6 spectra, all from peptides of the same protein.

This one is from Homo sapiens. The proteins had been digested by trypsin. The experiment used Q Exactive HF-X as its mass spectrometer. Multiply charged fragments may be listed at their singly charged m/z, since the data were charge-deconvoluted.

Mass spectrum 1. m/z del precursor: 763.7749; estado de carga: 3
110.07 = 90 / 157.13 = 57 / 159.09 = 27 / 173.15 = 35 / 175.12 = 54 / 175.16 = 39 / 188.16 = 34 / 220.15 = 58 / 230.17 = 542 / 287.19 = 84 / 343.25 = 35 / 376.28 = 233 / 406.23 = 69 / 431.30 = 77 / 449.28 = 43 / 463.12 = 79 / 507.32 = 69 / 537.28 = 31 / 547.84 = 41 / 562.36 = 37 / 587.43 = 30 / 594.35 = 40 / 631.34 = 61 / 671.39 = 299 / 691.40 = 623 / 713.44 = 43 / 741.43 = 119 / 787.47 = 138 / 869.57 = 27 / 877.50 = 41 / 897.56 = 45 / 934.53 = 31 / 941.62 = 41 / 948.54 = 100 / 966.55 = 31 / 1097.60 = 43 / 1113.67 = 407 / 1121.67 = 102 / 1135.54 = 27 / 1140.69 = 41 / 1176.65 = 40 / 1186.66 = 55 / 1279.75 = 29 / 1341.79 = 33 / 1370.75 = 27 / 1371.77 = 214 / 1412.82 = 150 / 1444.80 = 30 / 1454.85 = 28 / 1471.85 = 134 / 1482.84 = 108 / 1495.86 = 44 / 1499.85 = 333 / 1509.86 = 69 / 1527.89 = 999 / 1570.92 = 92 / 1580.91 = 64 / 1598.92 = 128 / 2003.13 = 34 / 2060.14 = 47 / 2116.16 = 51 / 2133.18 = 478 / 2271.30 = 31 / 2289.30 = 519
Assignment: (tmt)-GPSLK(tmt)GDLDASVPSMK(tmt) (very strong, 99%)
Marked peaks: 230.17 -> whole tag | 287.19 -> b1 | 376.28 -> y1 | 507.32 -> y2 | 594.35 -> y3 | 671.39 -> b9²⁺ | 691.40 -> y4 | 877.50 -> y6 | 941.62 -> b5 | 948.54 -> y7 | 1113.67 -> b7 | 1176.65 -> y9 | 1341.79 -> b9 | 1412.82 -> b10 | 1471.85 -> a11 | 1499.85 -> b11 | 1570.92 -> a12 | 1580.91 -> b12-H2O | 1598.92 -> b12 | 2003.13 -> y15 | 2289.30 -> p

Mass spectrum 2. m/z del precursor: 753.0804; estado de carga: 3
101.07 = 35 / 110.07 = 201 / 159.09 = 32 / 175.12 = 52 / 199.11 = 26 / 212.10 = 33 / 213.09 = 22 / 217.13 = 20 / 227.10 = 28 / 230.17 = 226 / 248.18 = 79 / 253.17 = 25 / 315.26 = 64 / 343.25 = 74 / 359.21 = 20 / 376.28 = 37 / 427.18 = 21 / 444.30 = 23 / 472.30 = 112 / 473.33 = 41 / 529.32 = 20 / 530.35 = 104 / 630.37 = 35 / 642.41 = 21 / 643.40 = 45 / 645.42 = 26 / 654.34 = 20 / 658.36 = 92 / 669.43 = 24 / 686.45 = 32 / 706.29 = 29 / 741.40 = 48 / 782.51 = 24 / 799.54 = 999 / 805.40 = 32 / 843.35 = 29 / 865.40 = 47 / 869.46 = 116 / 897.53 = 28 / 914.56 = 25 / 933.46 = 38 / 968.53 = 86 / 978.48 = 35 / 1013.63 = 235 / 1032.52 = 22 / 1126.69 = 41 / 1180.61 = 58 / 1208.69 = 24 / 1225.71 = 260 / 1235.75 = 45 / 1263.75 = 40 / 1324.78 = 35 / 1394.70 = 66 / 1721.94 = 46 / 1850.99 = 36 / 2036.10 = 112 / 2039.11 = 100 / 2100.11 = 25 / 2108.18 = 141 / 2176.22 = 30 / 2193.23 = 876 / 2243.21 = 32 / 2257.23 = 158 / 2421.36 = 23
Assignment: (tmt)-IEGEM(ox)QVPDVDIRGPK(tmt) (very strong, 99%)
Marked peaks: 101.07 -> imm. Q | 213.09 -> internal PD | 230.17 -> whole tag | 315.26 -> a1 | 343.25 -> b1 | 376.28 -> y1 | 427.18 -> internal PDVD | 444.30 -> a2 | 472.30 -> b2 | 473.33 -> y2 | 529.32 -> b3 | 530.35 -> y3 | 630.37 -> a4 | 658.36 -> b4 | 669.43 -> y4-NH3 | 686.45 -> y4 | 741.40 -> b5-CH4SO | 782.51 -> y5-NH3 | 799.54 -> y5 | 805.40 -> b5 | 869.46 -> b6-CH4SO | 897.53 -> y6-NH3 | 914.56 -> y6 | 933.46 -> b6 | 968.53 -> b7-CH4SO | 1013.63 -> y7 | 1032.52 -> b7 | 1180.61 -> b9-CH4SO | 1208.69 -> y9-NH3 | 1225.71 -> y9 | 1324.78 -> y10 | 1394.70 -> b11-CH4SO | 1721.94 -> y14-CH4SO | 1850.99 -> y15-CH4SO | 2257.23 -> p

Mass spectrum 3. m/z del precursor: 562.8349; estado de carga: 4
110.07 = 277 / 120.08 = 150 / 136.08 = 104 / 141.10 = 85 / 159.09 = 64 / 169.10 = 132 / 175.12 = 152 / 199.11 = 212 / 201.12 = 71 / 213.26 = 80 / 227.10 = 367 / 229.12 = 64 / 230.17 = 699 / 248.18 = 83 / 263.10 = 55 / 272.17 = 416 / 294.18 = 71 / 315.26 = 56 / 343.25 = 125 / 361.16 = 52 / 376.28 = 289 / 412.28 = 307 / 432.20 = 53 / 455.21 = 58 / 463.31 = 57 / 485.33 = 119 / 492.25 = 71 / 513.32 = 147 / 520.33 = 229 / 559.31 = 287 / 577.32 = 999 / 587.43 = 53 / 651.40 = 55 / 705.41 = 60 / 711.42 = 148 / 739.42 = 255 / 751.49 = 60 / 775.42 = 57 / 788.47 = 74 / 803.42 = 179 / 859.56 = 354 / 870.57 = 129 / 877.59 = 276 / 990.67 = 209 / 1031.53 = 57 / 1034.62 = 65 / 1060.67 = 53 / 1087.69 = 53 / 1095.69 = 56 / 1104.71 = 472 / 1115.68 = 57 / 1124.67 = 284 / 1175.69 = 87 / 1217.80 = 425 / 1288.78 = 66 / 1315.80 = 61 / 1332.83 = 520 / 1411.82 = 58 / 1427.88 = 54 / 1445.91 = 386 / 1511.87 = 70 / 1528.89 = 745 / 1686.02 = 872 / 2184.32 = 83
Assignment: (tmt)-ISM(ox)PEIDLNLK(tmt)GSK(tmt) (very strong, 99%)
Marked peaks: 199.11 -> internal PE-CO | 201.12 -> internal ID-CO | 227.10 -> internal PE | 229.12 -> internal ID | 230.17 -> whole tag | 315.26 -> a1 | 343.25 -> b1 | 376.28 -> y1 | 412.28 -> b2-H2O | 455.21 -> internal PEID | 463.31 -> y2 | 513.32 -> b3-CH4SO | 520.33 -> y3 | 559.31 -> b3-H2O | 577.32 -> b3 | 739.42 -> b5-CH4SO | 775.42 -> a5 | 803.42 -> b5 | 877.59 -> y4 | 990.67 -> y5 | 1031.53 -> b7 | 1087.69 -> y6-NH3 | 1104.71 -> y6 | 1217.80 -> y7 | 1315.80 -> y8-NH3 | 1332.83 -> y8 | 1445.91 -> y9

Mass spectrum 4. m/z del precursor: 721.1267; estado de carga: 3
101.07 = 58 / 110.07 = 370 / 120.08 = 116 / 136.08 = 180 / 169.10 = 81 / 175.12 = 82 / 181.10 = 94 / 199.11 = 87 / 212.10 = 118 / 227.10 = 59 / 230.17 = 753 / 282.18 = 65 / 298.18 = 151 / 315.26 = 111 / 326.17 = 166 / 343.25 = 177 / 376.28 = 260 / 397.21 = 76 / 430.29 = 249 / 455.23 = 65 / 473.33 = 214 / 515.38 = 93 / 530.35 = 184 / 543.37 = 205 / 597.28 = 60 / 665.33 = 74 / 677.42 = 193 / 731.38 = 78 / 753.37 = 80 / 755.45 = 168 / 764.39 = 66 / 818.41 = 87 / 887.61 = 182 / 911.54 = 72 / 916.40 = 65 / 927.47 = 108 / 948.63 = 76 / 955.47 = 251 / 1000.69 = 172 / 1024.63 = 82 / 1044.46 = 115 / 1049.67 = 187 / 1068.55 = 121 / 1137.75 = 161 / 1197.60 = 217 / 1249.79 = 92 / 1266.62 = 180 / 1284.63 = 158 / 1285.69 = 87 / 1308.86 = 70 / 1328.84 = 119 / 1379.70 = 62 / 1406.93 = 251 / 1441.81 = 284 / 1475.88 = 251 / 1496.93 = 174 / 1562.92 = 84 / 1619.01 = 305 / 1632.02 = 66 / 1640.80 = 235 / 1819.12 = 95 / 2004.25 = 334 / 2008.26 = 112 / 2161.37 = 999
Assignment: (tmt)-ISIPDVGLHLK(tmt)GPK(tmt) (very strong, 99%)
Marked peaks: 110.07 -> imm. H | 230.17 -> whole tag | 298.18 -> internal SIP | 315.26 -> a1 | 326.17 -> internal IPD | 343.25 -> b1 | 376.28 -> y1 | 430.29 -> b2 | 473.33 -> y2 | 515.38 -> a3 | 530.35 -> y3 | 543.37 -> b3 | 755.45 -> b5 | 887.61 -> y4 | 911.54 -> b7 | 1000.69 -> y5 | 1024.63 -> b8 | 1137.75 -> y6 | 1406.93 -> y9 | 1619.01 -> y11 | 1632.02 -> b11 | 1819.12 -> y13 | 2161.37 -> p

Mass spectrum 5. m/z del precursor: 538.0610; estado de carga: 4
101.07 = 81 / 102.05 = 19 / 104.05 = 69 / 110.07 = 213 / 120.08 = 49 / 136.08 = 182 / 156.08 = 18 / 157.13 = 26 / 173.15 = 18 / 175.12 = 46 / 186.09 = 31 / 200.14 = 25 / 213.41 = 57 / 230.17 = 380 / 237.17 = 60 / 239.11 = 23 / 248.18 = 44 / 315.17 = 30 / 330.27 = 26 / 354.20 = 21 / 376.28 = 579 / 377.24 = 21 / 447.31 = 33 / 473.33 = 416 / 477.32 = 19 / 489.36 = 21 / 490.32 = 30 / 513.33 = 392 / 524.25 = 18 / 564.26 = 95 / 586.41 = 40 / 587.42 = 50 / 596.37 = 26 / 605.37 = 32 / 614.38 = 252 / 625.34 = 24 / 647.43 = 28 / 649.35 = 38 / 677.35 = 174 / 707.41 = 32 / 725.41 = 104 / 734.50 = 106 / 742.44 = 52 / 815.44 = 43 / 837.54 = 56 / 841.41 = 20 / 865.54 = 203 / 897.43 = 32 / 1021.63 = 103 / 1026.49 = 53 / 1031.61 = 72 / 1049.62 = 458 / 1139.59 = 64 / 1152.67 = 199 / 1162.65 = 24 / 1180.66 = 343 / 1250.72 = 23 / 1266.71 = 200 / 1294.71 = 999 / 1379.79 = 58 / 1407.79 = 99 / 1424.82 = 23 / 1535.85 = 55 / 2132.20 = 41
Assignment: (tmt)-FK(tmt)MPSMNIQTHK(tmt) (very strong, 99%)
Marked peaks: 101.07 -> imm. Q | 104.05 -> imm. M | 110.07 -> imm. H | 120.08 -> imm. F | 230.17 -> whole tag | 239.11 -> internal TH | 376.28 -> y1 | 377.24 -> b1 | 513.33 -> y2 | 596.37 -> y3-H2O | 614.38 -> y3 | 725.41 -> y4-NH3 | 734.50 -> b2 | 742.44 -> y4 | 837.54 -> a3 | 865.54 -> b3 | 1021.63 -> a5 | 1031.61 -> b5-H2O | 1049.62 -> b5 | 1152.67 -> a6 | 1162.65 -> b6-H2O | 1180.66 -> b6 | 1266.71 -> a7 | 1294.71 -> b7 | 1379.79 -> a8 | 1407.79 -> b8 | 1535.85 -> b9

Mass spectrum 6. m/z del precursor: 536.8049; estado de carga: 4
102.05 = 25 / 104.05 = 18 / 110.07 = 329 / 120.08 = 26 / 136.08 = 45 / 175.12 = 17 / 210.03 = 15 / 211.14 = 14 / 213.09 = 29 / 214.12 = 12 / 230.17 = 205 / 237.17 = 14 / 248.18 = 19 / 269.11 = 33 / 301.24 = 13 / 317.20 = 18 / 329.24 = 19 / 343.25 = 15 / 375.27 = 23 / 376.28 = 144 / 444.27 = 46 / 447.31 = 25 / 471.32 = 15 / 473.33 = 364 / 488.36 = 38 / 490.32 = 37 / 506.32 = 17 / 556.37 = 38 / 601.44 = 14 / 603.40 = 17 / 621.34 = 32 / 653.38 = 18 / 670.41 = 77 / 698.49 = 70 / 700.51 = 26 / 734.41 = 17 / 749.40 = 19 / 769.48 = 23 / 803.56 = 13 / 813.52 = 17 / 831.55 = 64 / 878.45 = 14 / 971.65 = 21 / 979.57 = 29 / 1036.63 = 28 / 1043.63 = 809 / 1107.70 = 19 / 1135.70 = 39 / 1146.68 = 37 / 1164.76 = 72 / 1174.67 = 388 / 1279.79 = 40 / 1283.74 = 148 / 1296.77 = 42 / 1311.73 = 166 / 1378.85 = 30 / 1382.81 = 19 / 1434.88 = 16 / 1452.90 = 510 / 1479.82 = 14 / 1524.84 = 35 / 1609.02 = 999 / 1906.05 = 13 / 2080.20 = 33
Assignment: (tmt)-LK(tmt)MPDMHVNM(ox)PK(tmt) (very strong, 99%)
Marked peaks: 104.05 -> imm. M | 110.07 -> imm. H | 213.09 -> internal PD | 214.12 -> internal VN | 230.17 -> whole tag | 237.17 -> y2²⁺ | 269.11 -> internal MH | 343.25 -> b1 | 376.28 -> y1 | 473.33 -> y2 | 556.37 -> y3-CH4SO | 670.41 -> y4-CH4SO | 700.51 -> b2 | 734.41 -> y4 | 769.48 -> y5-CH4SO | 803.56 -> a3 | 831.55 -> b3 | 1043.63 -> b5 | 1146.68 -> a6 | 1174.67 -> b6 | 1283.74 -> a7 | 1311.73 -> b7 | 1524.84 -> b9

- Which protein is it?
  Neuroblast differentiation-associated protein AHNAK (AHNAK, Q09666).